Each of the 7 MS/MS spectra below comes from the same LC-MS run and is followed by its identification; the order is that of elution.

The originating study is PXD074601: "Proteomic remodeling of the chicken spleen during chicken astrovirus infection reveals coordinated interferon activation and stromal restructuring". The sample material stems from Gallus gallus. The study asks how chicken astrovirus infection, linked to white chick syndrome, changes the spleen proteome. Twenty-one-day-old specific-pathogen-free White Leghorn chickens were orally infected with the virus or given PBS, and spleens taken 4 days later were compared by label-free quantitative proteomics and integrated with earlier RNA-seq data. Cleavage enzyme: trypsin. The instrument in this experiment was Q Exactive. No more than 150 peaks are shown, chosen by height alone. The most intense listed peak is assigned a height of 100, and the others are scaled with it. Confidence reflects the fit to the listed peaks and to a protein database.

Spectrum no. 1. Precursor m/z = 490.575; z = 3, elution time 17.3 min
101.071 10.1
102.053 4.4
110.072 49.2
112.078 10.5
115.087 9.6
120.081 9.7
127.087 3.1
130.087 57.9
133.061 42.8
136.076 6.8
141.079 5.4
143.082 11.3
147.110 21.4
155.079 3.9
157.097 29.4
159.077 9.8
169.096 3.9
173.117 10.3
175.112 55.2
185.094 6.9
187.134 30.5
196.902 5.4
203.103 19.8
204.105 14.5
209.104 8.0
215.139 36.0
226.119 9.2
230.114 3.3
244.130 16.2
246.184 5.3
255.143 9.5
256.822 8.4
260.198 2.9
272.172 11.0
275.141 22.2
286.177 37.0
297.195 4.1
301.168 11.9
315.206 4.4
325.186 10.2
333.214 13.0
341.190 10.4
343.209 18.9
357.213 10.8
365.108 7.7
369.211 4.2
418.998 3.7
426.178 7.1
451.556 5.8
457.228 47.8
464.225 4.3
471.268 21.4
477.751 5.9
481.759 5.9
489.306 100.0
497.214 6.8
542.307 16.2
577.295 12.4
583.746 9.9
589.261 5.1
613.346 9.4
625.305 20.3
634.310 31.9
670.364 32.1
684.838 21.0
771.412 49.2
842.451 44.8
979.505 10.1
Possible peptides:
1) TTNSSHATGAAQAPR | firm, 99%
Molecular formula: C58H96N22O23
Monoisotopic mass: 1468.7019 Da
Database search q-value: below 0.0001
Order not shown by the fragments: P14-R15
Peak identities:
y2+: 272.172
y3+: 343.209
y4+: 471.268
y5+: 542.307
y6+: 613.346
y7+: 670.364
y8+: 771.412
y9+: 842.451
y10+: 979.505
y12++: 577.295
y13++: 634.310
y14++: 684.838
b2+: 203.103
y2-NH3+: 255.143
y13-H2O++: 625.305
b2-H2O+: 185.094
int(ATG): 230.114
immonium Q: 101.071
immonium H: 110.072

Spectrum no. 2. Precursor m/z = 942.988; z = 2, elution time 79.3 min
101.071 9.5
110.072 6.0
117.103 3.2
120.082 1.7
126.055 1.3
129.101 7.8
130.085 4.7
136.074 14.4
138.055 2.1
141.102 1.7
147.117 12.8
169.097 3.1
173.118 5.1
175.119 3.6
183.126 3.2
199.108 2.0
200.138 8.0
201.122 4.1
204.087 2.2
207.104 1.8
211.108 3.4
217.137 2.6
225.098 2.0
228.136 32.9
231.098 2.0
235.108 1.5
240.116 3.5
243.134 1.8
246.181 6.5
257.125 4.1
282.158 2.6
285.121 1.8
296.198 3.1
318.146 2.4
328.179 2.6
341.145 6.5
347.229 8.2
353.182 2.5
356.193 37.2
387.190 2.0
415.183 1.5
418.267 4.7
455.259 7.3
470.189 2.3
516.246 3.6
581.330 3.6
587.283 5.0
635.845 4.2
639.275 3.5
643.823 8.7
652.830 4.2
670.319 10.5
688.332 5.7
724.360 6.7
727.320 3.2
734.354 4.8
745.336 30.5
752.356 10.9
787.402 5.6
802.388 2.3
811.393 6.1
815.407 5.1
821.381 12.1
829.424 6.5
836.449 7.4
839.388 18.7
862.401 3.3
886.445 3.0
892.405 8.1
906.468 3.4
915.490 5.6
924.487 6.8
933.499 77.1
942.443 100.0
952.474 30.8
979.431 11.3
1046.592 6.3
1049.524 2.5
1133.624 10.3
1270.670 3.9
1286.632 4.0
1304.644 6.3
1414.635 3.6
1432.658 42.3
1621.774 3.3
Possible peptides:
1) LSLEGDHSLPPSAYATVK | firm, 99%
Molecular formula: C84H133N21O28
Monoisotopic mass: 1883.9629 Da
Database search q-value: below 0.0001
Order not shown by the fragments: L3-D6, P11-A13, V17-K18
Peak identities:
y2+: 246.181
y3+: 347.229
y4+: 418.267
y5+: 581.330
y8+: 836.449
y9+: 933.499
y10+: 1046.592
y11+: 1133.624
y12+: 1270.670
y12++: 635.845
y17++: 886.445
b2+: 201.122
b7+: 752.356
b8+: 839.388
b9+: 952.474
b10+: 1049.524
b13+: 1304.644
b13++: 652.830
b14++: 734.354
y1-H2O+: 129.101
y1-NH3+: 130.085
y9-H2O+: 915.490
b3-H2O+: 296.198
b8-H2O+: 821.381
b13-H2O+: 1286.632
b13-H2O++: 643.823
b16-H2O+: 1621.774
b16-H2O++: 811.393
a7+: 724.360
int(HS): 225.098
int(AY): 235.108
int(LE): 243.134
int(PPSA): 353.182
int(SLEG): 387.190
int(LEGD): 415.183
int(PPSAY): 516.246
int(PPSAYA): 587.283
immonium H: 110.072
immonium Y: 136.074

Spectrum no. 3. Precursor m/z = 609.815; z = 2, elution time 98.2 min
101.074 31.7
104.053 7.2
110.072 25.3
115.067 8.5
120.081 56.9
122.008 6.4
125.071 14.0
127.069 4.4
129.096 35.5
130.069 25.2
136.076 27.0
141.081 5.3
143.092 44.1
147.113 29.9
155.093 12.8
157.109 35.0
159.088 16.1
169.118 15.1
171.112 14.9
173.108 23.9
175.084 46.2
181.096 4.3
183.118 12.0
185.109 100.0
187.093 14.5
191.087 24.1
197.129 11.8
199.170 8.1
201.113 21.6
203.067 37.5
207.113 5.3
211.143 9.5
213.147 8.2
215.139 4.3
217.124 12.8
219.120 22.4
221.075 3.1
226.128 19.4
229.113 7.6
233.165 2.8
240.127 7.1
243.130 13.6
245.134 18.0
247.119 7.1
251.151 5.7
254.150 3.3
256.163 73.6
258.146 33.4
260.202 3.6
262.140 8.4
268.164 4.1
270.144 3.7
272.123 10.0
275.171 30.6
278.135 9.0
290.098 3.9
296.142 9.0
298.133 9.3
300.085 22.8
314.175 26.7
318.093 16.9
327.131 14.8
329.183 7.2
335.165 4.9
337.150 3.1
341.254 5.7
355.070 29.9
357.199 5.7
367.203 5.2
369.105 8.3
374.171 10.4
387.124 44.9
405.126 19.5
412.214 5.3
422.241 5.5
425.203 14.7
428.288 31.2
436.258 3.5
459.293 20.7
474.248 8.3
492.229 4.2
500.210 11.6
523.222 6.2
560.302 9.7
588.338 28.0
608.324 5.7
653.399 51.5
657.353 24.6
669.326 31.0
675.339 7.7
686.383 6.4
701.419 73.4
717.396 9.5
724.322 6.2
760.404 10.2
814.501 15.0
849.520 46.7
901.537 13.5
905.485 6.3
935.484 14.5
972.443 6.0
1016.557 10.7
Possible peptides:
1) DSDSILEAIQK | firm, 99%
Molecular formula: C51H87N13O21
Monoisotopic mass: 1217.6139 Da
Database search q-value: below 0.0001
Order not shown by the fragments: D1-S2, A8-I9
Peak identities:
y1+: 147.113
y2+: 275.171
y4+: 459.293
y5+: 588.338
y6+: 701.419
y7+: 814.501
y8+: 901.537
y9+: 1016.557
b2+: 203.067
b3+: 318.093
b4+: 405.126
y2-NH3+: 258.146
b3-H2O+: 300.085
a3+: 290.098

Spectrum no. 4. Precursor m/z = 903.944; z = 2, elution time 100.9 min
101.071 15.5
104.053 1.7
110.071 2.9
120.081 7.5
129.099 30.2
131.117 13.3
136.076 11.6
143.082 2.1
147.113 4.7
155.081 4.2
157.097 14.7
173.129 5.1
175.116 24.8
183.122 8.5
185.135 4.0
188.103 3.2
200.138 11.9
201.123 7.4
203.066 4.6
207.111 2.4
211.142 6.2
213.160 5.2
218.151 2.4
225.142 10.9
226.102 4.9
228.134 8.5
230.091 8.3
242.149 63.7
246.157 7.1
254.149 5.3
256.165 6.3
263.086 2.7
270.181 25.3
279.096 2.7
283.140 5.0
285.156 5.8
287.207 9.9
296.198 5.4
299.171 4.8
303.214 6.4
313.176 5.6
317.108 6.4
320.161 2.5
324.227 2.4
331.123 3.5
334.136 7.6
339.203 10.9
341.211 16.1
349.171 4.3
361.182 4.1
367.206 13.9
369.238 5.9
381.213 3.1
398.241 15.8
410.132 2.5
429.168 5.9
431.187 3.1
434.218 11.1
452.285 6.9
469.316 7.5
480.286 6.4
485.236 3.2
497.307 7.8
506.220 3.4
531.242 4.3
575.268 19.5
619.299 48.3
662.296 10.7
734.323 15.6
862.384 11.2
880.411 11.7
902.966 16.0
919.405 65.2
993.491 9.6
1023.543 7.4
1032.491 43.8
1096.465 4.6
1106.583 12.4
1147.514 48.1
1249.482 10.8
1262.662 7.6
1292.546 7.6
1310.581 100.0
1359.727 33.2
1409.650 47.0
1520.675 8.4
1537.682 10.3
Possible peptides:
1) GVLQVYDLGQDGQGMAR | firm, 99%
Molecular formula: C76H123N23O26S
Monoisotopic mass: 1805.8730 Da
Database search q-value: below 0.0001
Order not shown by the fragments: G1-V2, G12-Q13, G14-M15
Peak identities:
y1+: 175.116
y2+: 246.157
y4+: 434.218
y6+: 619.299
y7+: 734.323
y8+: 862.384
y9+: 919.405
y10+: 1032.491
y11+: 1147.514
y12+: 1310.581
y13+: 1409.650
b2+: 157.097
b3+: 270.181
b4+: 398.241
b5+: 497.307
y14-NH3+: 1520.675
b4-NH3+: 381.213
b5-NH3+: 480.286
a5+: 469.316
int(QV-CO): 200.138
int(VL): 213.160
int(QV): 228.134
int(LQ): 242.149
int(YD): 279.096
int(LGQ): 299.171
immonium Q: 101.071
immonium M: 104.053
immonium Y: 136.076

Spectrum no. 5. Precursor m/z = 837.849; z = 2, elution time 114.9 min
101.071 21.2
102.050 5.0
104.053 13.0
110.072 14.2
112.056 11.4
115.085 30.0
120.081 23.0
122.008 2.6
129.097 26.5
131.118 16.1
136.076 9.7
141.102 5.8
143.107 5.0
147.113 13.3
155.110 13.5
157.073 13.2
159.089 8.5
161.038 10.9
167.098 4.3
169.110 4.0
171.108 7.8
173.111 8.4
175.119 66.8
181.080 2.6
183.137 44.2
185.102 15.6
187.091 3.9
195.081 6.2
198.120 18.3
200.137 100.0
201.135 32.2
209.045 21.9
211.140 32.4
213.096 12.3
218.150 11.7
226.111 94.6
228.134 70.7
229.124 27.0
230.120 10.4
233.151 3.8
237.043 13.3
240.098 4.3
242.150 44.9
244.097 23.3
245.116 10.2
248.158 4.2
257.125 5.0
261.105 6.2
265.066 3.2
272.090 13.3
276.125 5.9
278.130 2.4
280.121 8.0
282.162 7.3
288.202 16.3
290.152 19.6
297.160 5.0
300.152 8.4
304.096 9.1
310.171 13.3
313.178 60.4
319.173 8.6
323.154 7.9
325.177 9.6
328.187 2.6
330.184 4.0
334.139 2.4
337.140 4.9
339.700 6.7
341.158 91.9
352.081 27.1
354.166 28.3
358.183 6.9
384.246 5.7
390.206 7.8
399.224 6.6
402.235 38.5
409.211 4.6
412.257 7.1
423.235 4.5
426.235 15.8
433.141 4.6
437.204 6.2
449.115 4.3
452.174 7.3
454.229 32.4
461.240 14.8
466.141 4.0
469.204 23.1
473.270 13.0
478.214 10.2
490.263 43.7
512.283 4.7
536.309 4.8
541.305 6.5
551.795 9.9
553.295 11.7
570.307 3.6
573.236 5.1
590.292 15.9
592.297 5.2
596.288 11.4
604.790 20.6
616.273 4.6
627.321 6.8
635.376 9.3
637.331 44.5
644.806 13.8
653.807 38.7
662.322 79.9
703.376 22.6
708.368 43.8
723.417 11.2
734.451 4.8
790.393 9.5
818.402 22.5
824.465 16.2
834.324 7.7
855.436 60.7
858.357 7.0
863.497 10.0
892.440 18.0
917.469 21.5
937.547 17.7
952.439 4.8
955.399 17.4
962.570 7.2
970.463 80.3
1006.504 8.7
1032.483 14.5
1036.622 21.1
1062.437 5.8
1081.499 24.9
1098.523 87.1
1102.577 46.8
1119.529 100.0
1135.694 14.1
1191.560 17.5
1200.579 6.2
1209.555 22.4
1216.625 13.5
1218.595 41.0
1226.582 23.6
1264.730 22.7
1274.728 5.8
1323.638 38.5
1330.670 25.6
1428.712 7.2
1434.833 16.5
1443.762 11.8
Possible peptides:
1) SC[Methylthio]DPQQDFAFSIDR | firm, 99%
Molecular formula: C70H103N19O25S2
Monoisotopic mass: 1673.6814 Da
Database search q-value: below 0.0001
Order not shown by the fragments: S1-D3, S11-D13
Peak identities:
y1+: 175.119
y4+: 490.263
y5+: 637.331
y6+: 708.368
y7+: 855.436
y8+: 970.463
y9+: 1098.523
y10+: 1226.582
y11+: 1323.638
y11++: 662.322
b4+: 449.115
y9-NH3+: 1081.499
y10-NH3+: 1209.555
y10-H2O++: 604.790
y11-NH3++: 653.807
int(DFA): 334.139
int(DPQQ): 469.204
int(PQQDF): 616.273
immonium Q: 101.071
immonium F: 120.081

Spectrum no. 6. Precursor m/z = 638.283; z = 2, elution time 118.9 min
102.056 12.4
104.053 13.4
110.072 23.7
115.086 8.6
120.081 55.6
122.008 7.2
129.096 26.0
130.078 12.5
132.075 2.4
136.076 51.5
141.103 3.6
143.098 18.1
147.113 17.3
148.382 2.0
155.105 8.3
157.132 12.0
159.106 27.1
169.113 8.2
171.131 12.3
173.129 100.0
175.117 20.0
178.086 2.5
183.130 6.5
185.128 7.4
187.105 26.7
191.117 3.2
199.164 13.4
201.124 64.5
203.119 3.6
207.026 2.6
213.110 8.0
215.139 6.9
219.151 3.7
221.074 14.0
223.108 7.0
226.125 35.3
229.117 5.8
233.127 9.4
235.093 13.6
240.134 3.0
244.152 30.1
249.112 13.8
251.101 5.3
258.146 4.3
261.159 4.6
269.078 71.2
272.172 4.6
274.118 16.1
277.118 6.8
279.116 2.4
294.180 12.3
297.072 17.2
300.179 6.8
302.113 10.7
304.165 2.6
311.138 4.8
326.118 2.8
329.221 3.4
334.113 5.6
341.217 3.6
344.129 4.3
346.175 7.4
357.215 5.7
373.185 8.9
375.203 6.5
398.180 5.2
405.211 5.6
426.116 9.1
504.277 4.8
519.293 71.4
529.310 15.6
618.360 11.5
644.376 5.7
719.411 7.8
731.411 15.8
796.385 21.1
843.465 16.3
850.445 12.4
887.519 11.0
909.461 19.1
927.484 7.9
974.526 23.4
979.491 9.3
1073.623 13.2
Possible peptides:
1) C[Methylthio]FEMTVPQFK | firm, 99%
Molecular formula: C57H86N12O15S3
Monoisotopic mass: 1274.5498 Da
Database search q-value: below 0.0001
Order not shown by the fragments: C1-F2, P7-Q8
Peak identities:
y1+: 147.113
y2+: 294.180
y4+: 519.293
y5+: 618.360
y6+: 719.411
y7+: 850.445
y8+: 979.491
b2+: 297.072
b3+: 426.116
y3-NH3+: 405.211
a1+: 122.008
a2+: 269.078
int(PQF): 373.185
immonium E: 102.056
immonium M: 104.053
immonium F: 120.081

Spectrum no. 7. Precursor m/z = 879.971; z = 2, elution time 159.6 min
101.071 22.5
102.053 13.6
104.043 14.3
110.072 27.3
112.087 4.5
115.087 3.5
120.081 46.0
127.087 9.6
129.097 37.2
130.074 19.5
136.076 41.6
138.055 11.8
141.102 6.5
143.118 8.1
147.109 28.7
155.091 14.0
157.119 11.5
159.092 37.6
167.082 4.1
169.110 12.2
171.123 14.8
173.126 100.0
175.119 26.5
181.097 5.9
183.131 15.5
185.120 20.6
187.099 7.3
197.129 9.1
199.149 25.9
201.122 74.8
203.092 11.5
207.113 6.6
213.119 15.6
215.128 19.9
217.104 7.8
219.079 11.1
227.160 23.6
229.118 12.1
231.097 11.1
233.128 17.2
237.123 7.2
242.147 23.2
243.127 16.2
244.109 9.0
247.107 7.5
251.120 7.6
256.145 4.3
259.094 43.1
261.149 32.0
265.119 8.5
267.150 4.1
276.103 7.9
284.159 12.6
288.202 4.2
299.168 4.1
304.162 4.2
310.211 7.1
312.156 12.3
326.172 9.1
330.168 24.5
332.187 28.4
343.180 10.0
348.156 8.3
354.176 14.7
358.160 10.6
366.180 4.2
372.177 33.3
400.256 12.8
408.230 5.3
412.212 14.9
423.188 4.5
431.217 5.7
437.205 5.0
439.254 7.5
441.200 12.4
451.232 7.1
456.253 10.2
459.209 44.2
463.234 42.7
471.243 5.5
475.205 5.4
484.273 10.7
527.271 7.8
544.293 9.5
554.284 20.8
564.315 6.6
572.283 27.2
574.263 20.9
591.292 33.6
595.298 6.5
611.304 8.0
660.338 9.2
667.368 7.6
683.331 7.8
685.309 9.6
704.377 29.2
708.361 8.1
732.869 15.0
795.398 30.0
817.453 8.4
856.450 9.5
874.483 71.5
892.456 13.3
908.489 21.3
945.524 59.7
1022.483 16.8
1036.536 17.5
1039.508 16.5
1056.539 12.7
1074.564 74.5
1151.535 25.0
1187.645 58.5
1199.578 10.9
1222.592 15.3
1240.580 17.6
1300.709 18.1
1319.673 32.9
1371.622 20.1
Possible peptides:
1) TVEELLEAGLIQMANK | firm, 99%
Molecular formula: C76H131N19O26S
Monoisotopic mass: 1757.9233 Da
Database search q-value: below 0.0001
Order not shown by the fragments: T1-V2, A14-K16
Peak identities:
y3+: 332.187
y4+: 463.234
y5+: 591.292
y6+: 704.377
y7+: 817.453
y8+: 874.483
y9+: 945.524
y10+: 1074.564
y11+: 1187.645
y12+: 1300.709
b2+: 201.122
b3+: 330.168
b4+: 459.209
b5+: 572.283
y5-NH3+: 574.263
y10-H2O+: 1056.539
b3-H2O+: 312.156
b4-H2O+: 441.200
b5-H2O+: 554.284
b6-H2O+: 667.368
a2+: 173.126
a4+: 431.217
int(VEE): 358.160
int(EEL): 372.177
int(VEEL): 471.243
immonium Q: 101.071